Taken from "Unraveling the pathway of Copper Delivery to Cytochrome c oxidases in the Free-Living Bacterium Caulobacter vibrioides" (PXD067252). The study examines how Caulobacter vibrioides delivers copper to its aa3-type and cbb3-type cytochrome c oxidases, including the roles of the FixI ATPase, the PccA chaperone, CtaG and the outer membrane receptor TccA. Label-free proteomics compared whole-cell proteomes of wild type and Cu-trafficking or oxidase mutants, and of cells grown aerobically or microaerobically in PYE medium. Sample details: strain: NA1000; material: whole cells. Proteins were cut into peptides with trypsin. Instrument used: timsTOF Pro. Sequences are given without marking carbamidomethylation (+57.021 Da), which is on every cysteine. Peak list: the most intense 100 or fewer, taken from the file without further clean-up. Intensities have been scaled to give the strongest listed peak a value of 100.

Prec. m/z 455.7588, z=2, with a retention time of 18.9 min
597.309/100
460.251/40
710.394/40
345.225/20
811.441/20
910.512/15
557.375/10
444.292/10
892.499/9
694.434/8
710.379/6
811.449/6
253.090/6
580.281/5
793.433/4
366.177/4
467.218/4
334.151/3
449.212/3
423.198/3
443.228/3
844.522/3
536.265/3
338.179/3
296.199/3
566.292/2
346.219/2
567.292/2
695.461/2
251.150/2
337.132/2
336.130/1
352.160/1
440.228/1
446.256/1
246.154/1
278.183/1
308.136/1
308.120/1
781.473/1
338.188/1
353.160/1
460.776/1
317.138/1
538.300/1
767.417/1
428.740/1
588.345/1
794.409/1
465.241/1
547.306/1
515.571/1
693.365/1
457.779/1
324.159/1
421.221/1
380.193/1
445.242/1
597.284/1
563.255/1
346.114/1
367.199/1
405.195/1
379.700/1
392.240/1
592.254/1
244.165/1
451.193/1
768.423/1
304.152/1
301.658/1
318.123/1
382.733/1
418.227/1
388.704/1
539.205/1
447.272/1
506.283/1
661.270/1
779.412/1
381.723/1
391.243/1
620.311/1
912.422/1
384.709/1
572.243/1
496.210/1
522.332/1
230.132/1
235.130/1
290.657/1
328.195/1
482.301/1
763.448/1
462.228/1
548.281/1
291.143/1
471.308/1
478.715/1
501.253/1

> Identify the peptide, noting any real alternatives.
VTIHDVAR [99%]

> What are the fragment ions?
246.154 -> y2; 251.150 -> int(IH); 296.199 -> b3-18; 328.195 -> y3-17; 345.225 -> y3; 352.160 -> int(HDV); 366.177 -> int(IHD); 423.198 -> int(HDVA); 443.228 -> y4-17; 460.251 -> y4; 538.300 -> a5; 548.281 -> b5-18; 566.292 -> b5; 580.281 -> y5-17; 597.309 -> y5; 693.365 -> y6-17; 710.394 -> y6; 793.433 -> y7-18; 794.409 -> y7-17; 811.441 -> y7; 910.512 -> prec

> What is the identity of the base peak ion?
m/z 597.309 is due to y5, that is, the last 5 residues (HDVAR), charge 1+.

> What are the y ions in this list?
y2, y3, y4, y5, y6 and y7.